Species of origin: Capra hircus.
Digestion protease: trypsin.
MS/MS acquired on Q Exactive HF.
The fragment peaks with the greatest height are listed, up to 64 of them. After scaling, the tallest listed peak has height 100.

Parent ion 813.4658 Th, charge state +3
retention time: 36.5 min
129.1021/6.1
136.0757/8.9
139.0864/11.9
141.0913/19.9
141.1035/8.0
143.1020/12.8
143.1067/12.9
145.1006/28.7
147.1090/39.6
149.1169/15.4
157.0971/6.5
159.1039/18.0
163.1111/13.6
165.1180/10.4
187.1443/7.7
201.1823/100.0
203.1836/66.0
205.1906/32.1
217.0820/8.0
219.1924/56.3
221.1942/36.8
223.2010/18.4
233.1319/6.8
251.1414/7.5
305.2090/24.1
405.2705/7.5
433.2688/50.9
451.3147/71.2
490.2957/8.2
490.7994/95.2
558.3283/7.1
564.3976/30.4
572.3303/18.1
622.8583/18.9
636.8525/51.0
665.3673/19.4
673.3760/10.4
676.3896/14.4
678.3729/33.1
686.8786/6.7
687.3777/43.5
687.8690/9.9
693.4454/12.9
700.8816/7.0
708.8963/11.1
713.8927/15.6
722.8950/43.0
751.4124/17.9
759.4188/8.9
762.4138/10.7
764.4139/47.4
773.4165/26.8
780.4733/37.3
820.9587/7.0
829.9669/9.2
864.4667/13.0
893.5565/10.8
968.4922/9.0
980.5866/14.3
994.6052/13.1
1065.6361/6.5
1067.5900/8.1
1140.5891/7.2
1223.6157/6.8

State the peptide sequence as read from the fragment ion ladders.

The precursor at m/z 813.4658 with charge 3+ has a neutral mass of 2437.376 Da.

The y ions, taken from the C-terminus, build up from water plus a proton (19.018):
y1 451.3147: +432.2969 = K(+304.21)
y2 564.3976: +113.0829 = L/I
y3 693.4454: +129.0478 = E
y4 780.4733: +87.0279 = S
y5 893.5565: +113.0832 = L/I
y6 994.6052: +101.0487 = T
y7 1065.6361: +71.0309 = A
The whole peptide (MH+) lies 1372.75 above the last y ion, matching a gap of unknown composition

b series (read from the N-terminus; start 1.007, a proton):
b1 433.2688: +432.2615 = Q with the terminal +304.21
b3 980.5866: +547.3178 = a gap that could be D + K(+304.21)

b 980.5866 plus y 1065.6361 differs from the neutral mass plus two protons by 393.17 = a gap of unknown composition

What the steps support is [iTRAQ8plex]-Q[547.3178][393.17]ATLSELK[iTRAQ8plex]; they leave the rest open. Mass does not tell L from I, so L stands for either.

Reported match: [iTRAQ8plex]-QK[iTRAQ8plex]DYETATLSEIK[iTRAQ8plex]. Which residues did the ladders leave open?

Gap 547.3178 -> K[iTRAQ8plex]D (547.327)
Gap 393.17 -> YET (393.154)
Peptide mass: 2437.383 Da (calculated).

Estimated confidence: confident, 99%
Peak labels:
| m/z | ion |
|---|---|
| 136.0757 | Y immonium |
| 217.0820 | SE internal |
| 305.2090 | intact tag |
| 405.2705 | a1 |
| 433.2688 | b1 |
| 451.3147 | y1 |
| 490.7994 | b3++ |
| 564.3976 | y2 |
| 572.3303 | b4++ |
| 636.8525 | b5++ |
| 678.3729 | b6-H2O++ |
| 687.3777 | b6++ |
| 693.4454 | y3 |
| 713.8927 | b7-H2O++ |
| 722.8950 | b7++ |
| 764.4139 | b8-H2O++ |
| 773.4165 | b8++ |
| 780.4733 | y4 |
| 820.9587 | b9-H2O++ |
| 829.9669 | b9++ |
| 864.4667 | b10-H2O++ |
| 893.5565 | y5 |
| 980.5866 | b3 |
| 994.6052 | y6 |
| 1065.6361 | y7 |